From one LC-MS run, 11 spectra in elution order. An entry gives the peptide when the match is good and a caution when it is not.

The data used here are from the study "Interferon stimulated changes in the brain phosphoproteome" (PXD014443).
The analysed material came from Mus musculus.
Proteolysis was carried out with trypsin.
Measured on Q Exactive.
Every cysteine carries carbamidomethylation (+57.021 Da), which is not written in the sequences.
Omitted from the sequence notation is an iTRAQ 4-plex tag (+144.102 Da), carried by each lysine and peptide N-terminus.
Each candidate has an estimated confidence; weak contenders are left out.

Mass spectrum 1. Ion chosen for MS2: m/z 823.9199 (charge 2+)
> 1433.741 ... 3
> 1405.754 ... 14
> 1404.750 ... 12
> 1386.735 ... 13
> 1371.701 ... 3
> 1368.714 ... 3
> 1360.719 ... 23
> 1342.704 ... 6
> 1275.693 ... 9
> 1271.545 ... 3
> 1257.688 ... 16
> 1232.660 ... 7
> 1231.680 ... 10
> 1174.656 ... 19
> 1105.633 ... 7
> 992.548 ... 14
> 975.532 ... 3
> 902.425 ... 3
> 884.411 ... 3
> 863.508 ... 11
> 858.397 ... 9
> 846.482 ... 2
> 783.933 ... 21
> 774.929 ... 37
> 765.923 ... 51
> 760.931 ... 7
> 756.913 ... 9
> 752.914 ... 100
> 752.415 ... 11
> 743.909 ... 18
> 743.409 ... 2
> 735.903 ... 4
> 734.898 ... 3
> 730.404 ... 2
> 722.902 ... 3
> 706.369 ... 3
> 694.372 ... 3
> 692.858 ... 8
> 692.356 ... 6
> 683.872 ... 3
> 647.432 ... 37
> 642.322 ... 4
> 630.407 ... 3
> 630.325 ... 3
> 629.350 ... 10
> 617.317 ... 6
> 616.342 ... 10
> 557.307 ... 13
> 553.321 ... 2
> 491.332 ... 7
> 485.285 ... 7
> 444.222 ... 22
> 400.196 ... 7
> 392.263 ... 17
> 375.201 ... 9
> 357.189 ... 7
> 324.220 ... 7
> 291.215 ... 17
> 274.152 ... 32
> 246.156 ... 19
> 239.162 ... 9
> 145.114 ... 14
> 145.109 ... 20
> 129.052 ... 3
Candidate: Q(+0.98)T(+79.97)SIETDRVTK (prob. 90%)
Monoisotopic mass: 1645.8168 Da; Explained intensity: 39%; Cleavages seen: 8 of 10; From protein: Rab5 GDP/GTP exchange factor (Rabgef1, Q9JM13); Residues whose order the peaks leave open: T2-S3, T6-D7
Matched peaks: 774.929 parent-H3PO4^2, 647.432 y4, 274.152 b1, 444.222 b3-H3PO4, 145.109 tag ion, 1174.656 y9-H2O, 246.156 a1, 392.263 y2, 291.215 y1, 992.548 y7, 557.307 b4-H3PO4, 863.508 y6, 1275.693 y10-H3PO4, 1105.633 y8, 491.332 y3, 357.189 b2-H3PO4, 630.407 y4-NH3, 902.425 b7-H3PO4, 975.532 y7-NH3, 553.321 y8^2, 846.482 y6-NH3

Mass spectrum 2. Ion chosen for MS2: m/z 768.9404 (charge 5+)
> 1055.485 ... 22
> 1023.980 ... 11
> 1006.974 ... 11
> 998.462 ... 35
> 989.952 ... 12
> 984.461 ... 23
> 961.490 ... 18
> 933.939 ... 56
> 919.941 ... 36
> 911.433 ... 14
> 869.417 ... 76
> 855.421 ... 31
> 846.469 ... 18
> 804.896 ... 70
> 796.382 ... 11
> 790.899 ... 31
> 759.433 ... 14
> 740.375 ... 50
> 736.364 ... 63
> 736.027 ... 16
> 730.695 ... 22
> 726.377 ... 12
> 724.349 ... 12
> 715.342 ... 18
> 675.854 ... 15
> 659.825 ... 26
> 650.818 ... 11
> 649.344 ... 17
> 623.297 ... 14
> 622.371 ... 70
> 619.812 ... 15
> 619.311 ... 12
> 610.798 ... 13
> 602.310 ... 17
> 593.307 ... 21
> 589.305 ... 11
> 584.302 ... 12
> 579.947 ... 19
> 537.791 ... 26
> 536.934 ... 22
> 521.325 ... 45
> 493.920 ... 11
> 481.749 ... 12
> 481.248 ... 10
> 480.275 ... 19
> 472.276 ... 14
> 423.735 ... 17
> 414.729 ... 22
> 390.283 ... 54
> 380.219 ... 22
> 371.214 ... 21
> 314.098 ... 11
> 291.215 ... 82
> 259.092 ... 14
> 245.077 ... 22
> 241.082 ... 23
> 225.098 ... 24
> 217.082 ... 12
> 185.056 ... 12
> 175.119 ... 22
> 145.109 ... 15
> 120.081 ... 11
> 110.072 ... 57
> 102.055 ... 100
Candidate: RHEEQQRELEEEEENS(+79.97)DEDELDSHTMVK at M+2 (prob. 95%)
Monoisotopic mass: 3837.6516 Da; Explained intensity: 75%; Cleavages seen: 19 of 27; From protein: Serine/threonine-protein kinase 3 (Stk3, Q9JI10); Residues whose order the peaks leave open: R1-E8, S16-D17
Matched peaks: 102.055 imm E, 291.215 y1, 869.417 b12^2, 804.896 b11^2, 622.371 y4, 110.072 imm H, 933.939 b13^2, 390.283 y2, 740.375 b10^2, 521.325 y3, 998.462 b14^2, 537.791 y8^2, 659.825 y10^2, 225.098 internal-SH, 241.082 internal-EE-H2O, 414.729 y6-H2O^2, 1055.485 b15^2, 380.219 y5^2, 536.934 b11^3, 245.077 internal-DE, 593.307 y9-H2O^2, 371.214 y5-H2O^2, 579.947 b12^3, 961.490 y7, 846.469 y6, 715.342 y11-H2O^2, 602.310 y9^2, 423.735 y6^2, 619.812 b8^2 M+1, 675.854 b9^2, 145.109 tag ion, 259.092 internal-EE, 759.433 y5, 610.798 b8-NH3^2, 619.311 b8^2, 989.952 b14-NH3^2, 724.349 y11^2, 217.082 internal-DE-CO, 481.749 y7^2 M+1, 493.920 b10^3, 796.382 b11-NH3^2, 650.818 y10-H2O^2, 481.248 y7^2

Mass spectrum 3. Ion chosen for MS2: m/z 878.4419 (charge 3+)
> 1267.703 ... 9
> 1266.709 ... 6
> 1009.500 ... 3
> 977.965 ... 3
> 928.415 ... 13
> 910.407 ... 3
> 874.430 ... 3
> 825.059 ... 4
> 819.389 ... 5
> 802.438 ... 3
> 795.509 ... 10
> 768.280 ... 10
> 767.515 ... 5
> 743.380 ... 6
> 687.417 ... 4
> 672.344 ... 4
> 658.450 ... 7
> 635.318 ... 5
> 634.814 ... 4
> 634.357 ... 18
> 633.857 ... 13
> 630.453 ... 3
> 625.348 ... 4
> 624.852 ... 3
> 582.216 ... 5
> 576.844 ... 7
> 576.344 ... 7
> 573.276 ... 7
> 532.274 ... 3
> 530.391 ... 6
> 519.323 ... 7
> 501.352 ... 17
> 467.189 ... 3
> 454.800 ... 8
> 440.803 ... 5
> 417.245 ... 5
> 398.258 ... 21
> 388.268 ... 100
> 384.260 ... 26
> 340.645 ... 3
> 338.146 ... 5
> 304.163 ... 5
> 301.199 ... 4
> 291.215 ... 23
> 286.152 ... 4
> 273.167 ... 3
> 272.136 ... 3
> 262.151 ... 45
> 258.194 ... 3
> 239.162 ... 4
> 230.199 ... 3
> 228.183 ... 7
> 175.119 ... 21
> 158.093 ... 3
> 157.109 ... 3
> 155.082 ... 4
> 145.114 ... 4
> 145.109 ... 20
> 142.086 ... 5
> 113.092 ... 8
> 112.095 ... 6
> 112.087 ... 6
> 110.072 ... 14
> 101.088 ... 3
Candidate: IKQHLENDPGS(+79.97)NEDADIPK at M+1 (prob. 98%)
Monoisotopic mass: 2631.2907 Da; Explained intensity: 58%; Cleavages seen: 13 of 18; From protein: Thioredoxin-like protein 1 (Txnl1, Q8CDN6); Residues whose order the peaks leave open: P9-E13, A15-D16
Matched peaks: 388.268 y2, 291.215 y1, 398.258 b4^2, 145.109 tag ion, 634.357 b8^2 M+1, 501.352 y3, 110.072 imm H, 633.857 b8^2, 795.509 b4, 1267.703 b8 M+1, 454.800 b5^2, 658.450 b3, 576.844 b7^2 M+1, 519.323 b6^2, 576.344 b7^2, 1266.709 b8, 530.391 b2, 767.515 a4, 635.318 y11-H3PO4^2 M+1, 625.348 b8-NH3^2, 687.417 y5, 155.082 internal-PG, 634.814 y11-H3PO4^2, 258.194 b1, 910.407 y15-H2O^2, 624.852 b8-H2O^2, 230.199 a1, 630.453 a3, 802.438 y6

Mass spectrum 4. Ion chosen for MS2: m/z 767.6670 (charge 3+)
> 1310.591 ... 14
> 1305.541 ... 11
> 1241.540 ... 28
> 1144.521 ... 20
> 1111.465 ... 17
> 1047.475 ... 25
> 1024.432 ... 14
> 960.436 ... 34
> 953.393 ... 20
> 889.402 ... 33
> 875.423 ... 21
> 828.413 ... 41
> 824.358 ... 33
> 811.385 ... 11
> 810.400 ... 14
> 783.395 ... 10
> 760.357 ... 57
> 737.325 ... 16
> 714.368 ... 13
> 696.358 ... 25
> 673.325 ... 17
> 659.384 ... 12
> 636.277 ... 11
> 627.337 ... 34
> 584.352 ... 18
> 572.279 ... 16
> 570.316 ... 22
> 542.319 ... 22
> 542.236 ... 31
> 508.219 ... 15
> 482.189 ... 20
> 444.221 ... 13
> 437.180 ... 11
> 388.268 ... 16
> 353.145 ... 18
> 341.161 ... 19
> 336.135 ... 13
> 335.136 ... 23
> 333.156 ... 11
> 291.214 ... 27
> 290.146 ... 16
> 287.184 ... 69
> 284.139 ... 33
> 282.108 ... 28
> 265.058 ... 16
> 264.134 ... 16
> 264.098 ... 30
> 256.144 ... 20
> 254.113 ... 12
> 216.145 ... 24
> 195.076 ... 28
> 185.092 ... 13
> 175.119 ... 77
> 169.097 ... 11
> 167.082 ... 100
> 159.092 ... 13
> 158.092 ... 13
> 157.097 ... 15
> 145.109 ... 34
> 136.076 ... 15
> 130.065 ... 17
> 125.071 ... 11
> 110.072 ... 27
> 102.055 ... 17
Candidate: AAPWGSNPS(+79.97)PSAESTQAM(+15.99)DR at M+1 (prob. 95%) / AAPWGSNPSPS(+79.97)AESTQAM(+15.99)DR at M+1 (prob. 5%)
Monoisotopic mass: 2298.9698 Da; Explained intensity: 57%; Cleavages seen: 16 of 19; From protein: Dedicator of cytokinesis protein 7 (Dock7, Q8R1A4); Residues whose order the peaks leave open: P3-W4, P8-P10
Matched peaks (top candidate): 175.119 y1, 287.184 b2, 760.357 y7-CH4SO, 828.413 b7, 627.337 b5, 145.109 tag ion, 960.436 y9-CH4SO, 889.402 y8-CH4SO, 824.358 y7, 542.236 internal-PWGSN, 696.358 b6-H2O, 1047.475 y10-CH4SO, 216.145 b1, 570.316 b4, 542.319 a4, 1144.521 y11-CH4SO, 953.393 y8, 341.161 internal-PWG, 673.325 y6-CH4SO, 102.055 imm E, 1111.465 y10, 572.279 y5-CH4SO, 737.325 y6, 290.146 y2, 508.219 y4, 1024.432 y9, 810.400 b7-H2O, 444.221 y4-CH4SO, 714.368 b6, 158.092 y1-NH3, 159.092 imm W, 636.277 y5, 811.385 b7-NH3, 437.180 y3

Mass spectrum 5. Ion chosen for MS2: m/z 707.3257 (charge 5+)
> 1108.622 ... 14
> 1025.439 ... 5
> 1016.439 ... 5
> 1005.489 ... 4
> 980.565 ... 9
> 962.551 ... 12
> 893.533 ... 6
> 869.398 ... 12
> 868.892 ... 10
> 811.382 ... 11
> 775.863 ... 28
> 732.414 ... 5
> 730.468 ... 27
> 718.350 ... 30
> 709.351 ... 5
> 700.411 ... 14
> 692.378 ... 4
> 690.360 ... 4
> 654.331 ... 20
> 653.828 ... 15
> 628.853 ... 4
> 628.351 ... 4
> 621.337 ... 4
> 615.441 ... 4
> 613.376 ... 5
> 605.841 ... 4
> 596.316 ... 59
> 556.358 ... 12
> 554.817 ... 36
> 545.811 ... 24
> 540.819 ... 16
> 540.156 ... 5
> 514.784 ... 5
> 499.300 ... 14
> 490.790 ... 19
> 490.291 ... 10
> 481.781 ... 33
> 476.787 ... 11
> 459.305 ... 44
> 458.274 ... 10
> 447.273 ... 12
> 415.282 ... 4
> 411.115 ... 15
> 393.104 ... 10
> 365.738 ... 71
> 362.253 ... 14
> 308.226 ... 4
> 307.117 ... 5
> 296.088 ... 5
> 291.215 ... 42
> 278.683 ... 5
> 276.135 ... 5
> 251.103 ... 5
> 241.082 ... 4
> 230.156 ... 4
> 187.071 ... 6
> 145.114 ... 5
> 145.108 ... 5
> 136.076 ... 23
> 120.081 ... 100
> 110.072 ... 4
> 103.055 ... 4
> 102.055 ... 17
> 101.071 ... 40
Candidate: KVVDYSQFQES(+79.97)DDADEDYGRDSGPPAK at M+2 (prob. 98%)
Monoisotopic mass: 3529.5888 Da; Explained intensity: 85%; Cleavages seen: 20 of 26; From protein: Nuclear ubiquitous casein and cyclin-dependent kinase substrate 1 (Nucks1, Q80XU3); Residues whose order the peaks leave open: K1-V3, E10-D12, G19-D21
Matched peaks: 120.081 imm F, 365.738 b4^2, 596.316 y10^2, 459.305 y3, 291.215 y1, 101.071 imm Q, 554.817 b7^2, 481.781 b6-H2O^2, 718.350 y12^2, 775.863 y13^2, 730.468 b4, 545.811 b7-H2O^2, 136.076 imm Y, 654.331 y11^2 M+1, 490.790 b6^2, 102.055 imm E, 653.828 y11^2, 1108.622 b7, 700.411 y6, 362.253 y2, 869.398 y15^2 M+1, 556.358 y4, 447.273 b5^2, 962.551 b6-H2O, 811.382 y14^2, 868.892 y15^2, 980.565 b6, 187.071 internal-DA, 893.533 b5, 278.683 y4^2, 276.135 internal-QF, 514.784 y9^2, 709.351 y12-H2O^2, 251.103 internal-YS, 613.376 y5, 1025.439 y18-H3PO4^2, 145.108 tag ion, 308.226 b3^2, 230.156 y3^2, 615.441 b3, 628.853 b8^2 M+1, 692.378 b9^2, 628.351 b8^2

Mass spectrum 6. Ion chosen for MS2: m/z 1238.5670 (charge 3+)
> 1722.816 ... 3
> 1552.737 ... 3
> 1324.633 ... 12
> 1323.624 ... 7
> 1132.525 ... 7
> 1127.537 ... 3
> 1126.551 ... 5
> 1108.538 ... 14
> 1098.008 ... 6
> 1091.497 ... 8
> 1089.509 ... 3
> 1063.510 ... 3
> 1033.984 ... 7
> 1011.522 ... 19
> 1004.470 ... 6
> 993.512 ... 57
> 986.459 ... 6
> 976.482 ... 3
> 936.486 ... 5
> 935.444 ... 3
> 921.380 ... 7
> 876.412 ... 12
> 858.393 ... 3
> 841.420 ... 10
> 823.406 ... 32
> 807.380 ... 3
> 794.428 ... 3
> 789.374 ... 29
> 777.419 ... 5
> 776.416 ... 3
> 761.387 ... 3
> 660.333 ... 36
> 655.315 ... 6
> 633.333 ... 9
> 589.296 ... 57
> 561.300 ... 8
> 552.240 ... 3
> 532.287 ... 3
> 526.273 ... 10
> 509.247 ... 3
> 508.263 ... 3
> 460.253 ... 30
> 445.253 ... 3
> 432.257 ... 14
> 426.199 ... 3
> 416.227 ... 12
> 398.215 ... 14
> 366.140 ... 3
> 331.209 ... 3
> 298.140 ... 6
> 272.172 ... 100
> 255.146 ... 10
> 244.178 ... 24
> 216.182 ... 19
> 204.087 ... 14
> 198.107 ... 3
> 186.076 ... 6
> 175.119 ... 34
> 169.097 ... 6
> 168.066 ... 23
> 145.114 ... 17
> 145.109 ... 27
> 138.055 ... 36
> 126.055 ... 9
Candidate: VSEEAESQQWDTSKGDQVSQN(+0.98)GLPAEQGS(+79.97)PR (prob. 90%)
Monoisotopic mass: 3712.6734 Da; Explained intensity: 72%; Cleavages seen: 13 of 30; From protein: Spectrin beta chain, non-erythrocytic 1 (Sptbn1, Q62261); Residues whose order the peaks leave open: W10-N21, G22-L23, P24-S29
Matched peaks: 272.172 y2, 993.512 y10-H3PO4, 589.296 b4, 660.333 b5, 175.119 y1, 823.406 y8-H3PO4, 460.253 b3, 789.374 b6, 145.109 tag ion, 244.178 b1, 216.182 a1, 398.215 y4-H3PO4, 1108.538 y11-H3PO4, 432.257 a3, 876.412 b7, 526.273 y5-H3PO4, 255.146 y2-NH3, 1091.497 y10, 561.300 a4, 1132.525 b9, 1323.624 y13-H3PO4, 921.380 y8, 169.097 internal-PA, 298.140 internal-PAE, 1004.470 b8, 986.459 b8-H2O, 655.315 y6-H3PO4, 936.486 y9-H3PO4, 426.199 internal-PAEQ, 858.393 b7-H2O, 532.287 internal-SKGD, 1722.816 y17-H3PO4, 445.253 internal-KGD, 331.209 b2

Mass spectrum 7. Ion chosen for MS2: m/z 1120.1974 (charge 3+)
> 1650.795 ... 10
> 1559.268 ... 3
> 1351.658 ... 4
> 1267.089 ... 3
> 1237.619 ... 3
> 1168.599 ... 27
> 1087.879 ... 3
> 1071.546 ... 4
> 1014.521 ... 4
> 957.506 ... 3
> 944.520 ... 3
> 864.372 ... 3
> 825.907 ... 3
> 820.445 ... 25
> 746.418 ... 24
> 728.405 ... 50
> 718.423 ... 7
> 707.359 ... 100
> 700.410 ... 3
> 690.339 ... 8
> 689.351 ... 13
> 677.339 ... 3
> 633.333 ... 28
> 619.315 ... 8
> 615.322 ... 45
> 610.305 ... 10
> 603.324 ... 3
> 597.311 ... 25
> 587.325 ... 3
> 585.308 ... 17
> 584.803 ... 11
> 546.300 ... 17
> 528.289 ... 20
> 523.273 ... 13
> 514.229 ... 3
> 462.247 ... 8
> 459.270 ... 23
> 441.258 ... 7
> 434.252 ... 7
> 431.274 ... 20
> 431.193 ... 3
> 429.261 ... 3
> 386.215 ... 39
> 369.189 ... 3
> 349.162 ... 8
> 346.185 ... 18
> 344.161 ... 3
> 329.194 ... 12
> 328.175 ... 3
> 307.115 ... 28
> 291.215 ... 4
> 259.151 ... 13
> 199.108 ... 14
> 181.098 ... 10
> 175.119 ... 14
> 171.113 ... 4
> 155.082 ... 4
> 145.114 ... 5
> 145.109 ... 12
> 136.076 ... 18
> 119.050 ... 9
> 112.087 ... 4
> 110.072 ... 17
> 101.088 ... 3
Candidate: NSLSSLPTYSTGGAEPTTNS(+79.97)PGGHLPSHGPGR at M+1 (prob. 99%)
Monoisotopic mass: 3356.5545 Da; Explained intensity: 85%; Cleavages seen: 18 of 31; From protein: Leucine zipper putative tumor suppressor 2 (Lzts2, Q91YU6); Residues whose order the peaks leave open: P7-T8, Y9-S20, P30-G31
Matched peaks: 707.359 y7, 728.405 b6-H2O, 615.322 b5-H2O, 386.215 y4, 633.333 b5, 1168.599 y12, 820.445 y8, 746.418 b6, 459.270 b3, 431.274 a3, 528.289 b4-H2O, 136.076 imm Y, 346.185 b2, 110.072 imm H, 546.300 b4, 585.308 y12^2 M+1, 175.119 y1, 199.108 internal-PT, 523.273 y5, 689.351 y7-H2O, 259.151 b1, 329.194 y3, 145.109 tag ion, 584.803 y12^2, 610.305 y6, 181.098 internal-PT-H2O, 690.339 y7-NH3, 462.247 internal-PGGHL, 349.162 internal-PGGH, 619.315 y13-H3PO4^2, 718.423 a6, 441.258 b3-H2O, 171.113 internal-PT-CO, 155.082 internal-PG, 1351.658 y14-H3PO4, 1014.521 y10, 112.087 imm R-NH3, 1071.546 y11, 1237.619 y13-H3PO4, 957.506 y9, 369.189 y4-NH3, 825.907 y17-H3PO4^2, 328.175 b2-H2O, 944.520 b8

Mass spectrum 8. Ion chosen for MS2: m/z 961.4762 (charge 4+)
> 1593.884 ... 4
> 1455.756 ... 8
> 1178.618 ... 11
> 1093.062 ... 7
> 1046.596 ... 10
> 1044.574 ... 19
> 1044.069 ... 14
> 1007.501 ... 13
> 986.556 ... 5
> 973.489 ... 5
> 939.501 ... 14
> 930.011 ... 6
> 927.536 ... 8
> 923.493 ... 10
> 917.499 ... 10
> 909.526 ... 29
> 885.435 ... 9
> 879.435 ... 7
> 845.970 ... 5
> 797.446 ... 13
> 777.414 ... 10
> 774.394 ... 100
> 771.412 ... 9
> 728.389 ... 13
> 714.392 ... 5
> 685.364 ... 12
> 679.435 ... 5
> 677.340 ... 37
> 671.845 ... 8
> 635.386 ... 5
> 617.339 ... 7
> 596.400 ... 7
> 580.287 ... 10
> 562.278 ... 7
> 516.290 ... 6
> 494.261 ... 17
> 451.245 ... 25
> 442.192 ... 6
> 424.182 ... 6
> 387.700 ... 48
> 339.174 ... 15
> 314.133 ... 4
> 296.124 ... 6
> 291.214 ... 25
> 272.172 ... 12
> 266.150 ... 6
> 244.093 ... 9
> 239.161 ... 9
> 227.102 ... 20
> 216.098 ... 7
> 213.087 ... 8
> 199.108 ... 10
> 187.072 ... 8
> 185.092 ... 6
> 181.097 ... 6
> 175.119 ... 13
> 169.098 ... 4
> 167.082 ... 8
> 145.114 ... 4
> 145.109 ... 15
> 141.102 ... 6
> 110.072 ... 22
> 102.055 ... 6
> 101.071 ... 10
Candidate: RLS(+79.97)LTPDPEKGEPPALDPESQGGEAQPPECK at M+1 (prob. 45%) / RLSLT(+79.97)PDPEKGEPPALDPESQGGEAQPPECK at M+1 (prob. 40%)
From protein: FK506-binding protein 15 (Fkbp15, Q6P9Q6)
Matched peaks (top candidate): 774.394 y5, 387.700 y5^2, 677.340 y4, 909.526 b7-H3PO4, 451.245 y2, 291.214 y1, 227.102 internal-PE, 1044.574 b17-H3PO4^2 M+1, 494.261 internal-PPALD, 145.109 tag ion, 339.174 y4^2, 1044.069 b17-H3PO4^2, 797.446 b12-H3PO4^2, 1007.501 b7, 685.364 internal-PEKGE, 199.108 internal-TP, 101.071 imm Q, 777.414 b5-H2O, 580.287 y3, 244.093 internal-GGE, 187.072 internal-GE, 213.087 internal-PD, 216.098 internal-SQ, 1093.062 b17^2, 596.400 b4-H3PO4, 562.278 y3-H2O, 141.102 internal-PA-CO, 930.011 b15-H3PO4^2, 102.055 imm E, 185.092 internal-PD-CO, 442.192 internal-PESQ, 181.097 internal-TP-H2O, 296.124 internal-TPD-H2O, 266.150 internal-PPA, 973.489 y7, 986.556 b16-H3PO4^2, 845.970 b13-H3PO4^2, 1593.884 b12-H3PO4, 169.098 internal-PA, 314.133 internal-TPD

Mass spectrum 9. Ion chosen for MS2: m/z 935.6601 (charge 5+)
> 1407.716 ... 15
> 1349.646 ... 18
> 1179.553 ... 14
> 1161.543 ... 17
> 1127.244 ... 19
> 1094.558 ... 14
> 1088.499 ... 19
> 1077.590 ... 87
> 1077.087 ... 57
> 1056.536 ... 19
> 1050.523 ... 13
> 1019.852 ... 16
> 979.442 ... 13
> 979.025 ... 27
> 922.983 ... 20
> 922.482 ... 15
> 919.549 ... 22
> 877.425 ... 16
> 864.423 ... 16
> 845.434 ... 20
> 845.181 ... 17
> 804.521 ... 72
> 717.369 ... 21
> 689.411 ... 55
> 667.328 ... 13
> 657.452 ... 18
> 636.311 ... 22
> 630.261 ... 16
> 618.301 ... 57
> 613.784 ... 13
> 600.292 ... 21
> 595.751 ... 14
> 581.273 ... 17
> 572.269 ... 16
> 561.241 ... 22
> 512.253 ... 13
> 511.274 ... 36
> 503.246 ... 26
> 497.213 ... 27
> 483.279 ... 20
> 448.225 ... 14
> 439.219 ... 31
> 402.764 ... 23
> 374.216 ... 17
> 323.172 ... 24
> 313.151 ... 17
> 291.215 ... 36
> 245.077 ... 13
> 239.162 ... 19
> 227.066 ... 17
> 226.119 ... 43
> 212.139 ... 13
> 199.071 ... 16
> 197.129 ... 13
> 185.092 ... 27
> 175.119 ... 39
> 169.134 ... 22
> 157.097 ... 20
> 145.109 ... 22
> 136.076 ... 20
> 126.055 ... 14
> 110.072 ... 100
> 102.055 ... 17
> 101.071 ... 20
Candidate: TQHSS(+79.97)LDQSSPPQSGVSASYNHPVLGMYDAKDDFPLRK at M+2 (prob. 45%) / TQHS(+79.97)SLDQSSPPQSGVSASYNHPVLGMYDAKDDFPLRK at M+2 (prob. 40%)
From protein: Histone deacetylase 4 (Hdac4, Q6NZM9)
Matched peaks (top candidate): 110.072 imm H, 1077.590 y16^2 M+1, 804.521 y5, 1077.087 y16^2, 689.411 y9^2, 226.119 internal-PQ, 511.274 b3, 291.215 y1, 979.025 y14^2, 497.213 b7^2, 185.092 internal-SP, 323.172 internal-PPQ, 402.764 y5^2, 145.109 tag ion, 561.241 b8^2, 919.549 y6, 169.134 internal-PV-CO, 157.097 internal-GV, 483.279 a3, 922.983 y13^2 M+1, 136.076 imm Y, 101.071 imm Q, 657.452 y4, 313.151 internal-PQS, 374.216 b2, 922.482 y13^2, 595.751 b9-H2O^2, 448.225 b7-H3PO4^2, 512.253 b8-H3PO4^2, 667.328 b5-H3PO4, 197.129 internal-PV

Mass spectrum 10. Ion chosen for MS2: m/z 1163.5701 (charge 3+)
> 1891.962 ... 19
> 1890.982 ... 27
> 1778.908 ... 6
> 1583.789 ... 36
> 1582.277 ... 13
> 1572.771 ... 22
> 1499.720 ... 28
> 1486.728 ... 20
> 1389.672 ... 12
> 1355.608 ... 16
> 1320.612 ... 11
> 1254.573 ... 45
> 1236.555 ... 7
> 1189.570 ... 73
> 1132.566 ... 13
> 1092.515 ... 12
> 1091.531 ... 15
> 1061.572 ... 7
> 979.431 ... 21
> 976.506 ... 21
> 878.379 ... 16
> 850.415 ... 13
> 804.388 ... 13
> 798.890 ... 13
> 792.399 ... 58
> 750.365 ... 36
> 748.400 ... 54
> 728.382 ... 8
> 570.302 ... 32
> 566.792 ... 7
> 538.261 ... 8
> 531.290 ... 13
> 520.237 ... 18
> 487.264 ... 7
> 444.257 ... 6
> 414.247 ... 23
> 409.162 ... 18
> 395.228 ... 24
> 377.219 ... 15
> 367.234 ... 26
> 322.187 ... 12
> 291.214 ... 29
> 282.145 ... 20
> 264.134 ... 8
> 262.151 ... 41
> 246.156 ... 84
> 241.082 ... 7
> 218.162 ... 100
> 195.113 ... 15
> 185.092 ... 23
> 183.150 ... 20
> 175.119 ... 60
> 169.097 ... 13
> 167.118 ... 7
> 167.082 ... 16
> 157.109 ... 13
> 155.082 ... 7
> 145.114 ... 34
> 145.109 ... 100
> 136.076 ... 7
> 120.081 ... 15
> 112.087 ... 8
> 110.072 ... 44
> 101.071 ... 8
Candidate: TPASSSETARPSNS(+79.97)PPLPPSLPLTGTAEEESR at M+1 (prob. 90%) / TPASSSETARPS(+79.97)NSPPLPPSLPLTGTAEEESR at M+1 (prob. 10%)
Monoisotopic mass: 3486.6637 Da; Explained intensity: 66%; Cleavages seen: 15 of 31; From protein: Echinoderm microtubule-associated protein-like 4 (Eml4, Q3UMY5); Residues whose order the peaks leave open: P2-A3, S4-E7, T8-R10, P11-S14, P15-L17, S20-L21, G25-E28
Matched peaks (top candidate): 145.109 tag ion, 218.162 a1, 246.156 b1, 1189.570 y11, 175.119 y1, 792.399 y15^2, 262.151 y2, 750.365 b14-H3PO4^2, 1583.789 y15, 570.302 b5-H2O, 1499.720 b14-H3PO4, 1890.982 y18, 395.228 internal-LPPS, 414.247 b3, 185.092 internal-PS, 1572.771 y31-H3PO4^2, 979.431 y9, 1486.728 y14, 282.145 internal-PPS, 520.237 y4, 167.082 internal-PS-H2O, 878.379 y8, 195.113 internal-PP, 804.388 b7, 798.890 b15-H3PO4^2, 1132.566 b10, 169.097 internal-PA, 157.109 y1-H2O, 1092.515 y10, 1389.672 y13, 112.087 imm R-NH3, 264.134 internal-PPS-H2O, 566.792 b10^2, 167.118 internal-PP-CO

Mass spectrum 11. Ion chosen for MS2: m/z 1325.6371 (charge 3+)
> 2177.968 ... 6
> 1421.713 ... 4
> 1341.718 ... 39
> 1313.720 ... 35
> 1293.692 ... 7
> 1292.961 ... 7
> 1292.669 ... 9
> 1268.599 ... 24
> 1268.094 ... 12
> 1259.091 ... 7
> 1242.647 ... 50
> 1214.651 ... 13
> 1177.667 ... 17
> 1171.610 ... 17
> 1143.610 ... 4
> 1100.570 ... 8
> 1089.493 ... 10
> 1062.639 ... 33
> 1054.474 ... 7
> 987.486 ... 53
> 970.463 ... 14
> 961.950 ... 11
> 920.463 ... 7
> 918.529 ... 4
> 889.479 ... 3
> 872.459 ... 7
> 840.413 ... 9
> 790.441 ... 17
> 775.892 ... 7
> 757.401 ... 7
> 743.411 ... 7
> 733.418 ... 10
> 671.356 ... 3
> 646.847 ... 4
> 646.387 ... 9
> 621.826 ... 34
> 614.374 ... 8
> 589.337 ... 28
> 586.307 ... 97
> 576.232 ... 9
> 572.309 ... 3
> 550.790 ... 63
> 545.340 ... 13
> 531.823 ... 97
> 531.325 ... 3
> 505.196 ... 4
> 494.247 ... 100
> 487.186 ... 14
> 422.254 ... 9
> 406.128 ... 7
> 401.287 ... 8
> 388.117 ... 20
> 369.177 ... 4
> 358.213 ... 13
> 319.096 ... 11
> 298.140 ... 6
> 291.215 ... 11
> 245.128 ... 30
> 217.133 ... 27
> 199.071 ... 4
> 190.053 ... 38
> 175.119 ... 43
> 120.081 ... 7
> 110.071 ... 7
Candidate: IRAEEEDLAAVPFLAS(+79.97)DNEEEEDDKGSTGSLIR at M+1 (prob. 98%)
Monoisotopic mass: 3972.8721 Da; Explained intensity: 79%; Cleavages seen: 20 of 32; Residues whose order the peaks leave open: I1-E4, P12-D17, N18-E19, G29-S30
Matched peaks: 494.247 b7^2, 531.823 y9^2, 586.307 b9^2, 550.790 b8^2, 987.486 b7, 1242.647 b10, 175.119 y1, 1341.718 b11, 1313.720 a11, 621.826 b10^2, 1062.639 y9, 245.128 internal-PF, 589.337 y10^2, 217.133 internal-PF-CO, 1177.667 y10, 1171.610 b9, 790.441 y8, 970.463 b7-NH3, 1214.651 a10, 358.213 internal-PFL, 545.340 y5, 961.950 y16^2, 1089.493 y19-H3PO4^2, 733.418 y7, 646.387 y6, 840.413 y14^2, 1100.570 b8, 614.374 b4, 401.287 y3, 120.081 imm F, 872.459 b6, 743.411 b5, 775.892 y13^2, 646.847 y11^2, 1143.610 a9, 671.356 b11^2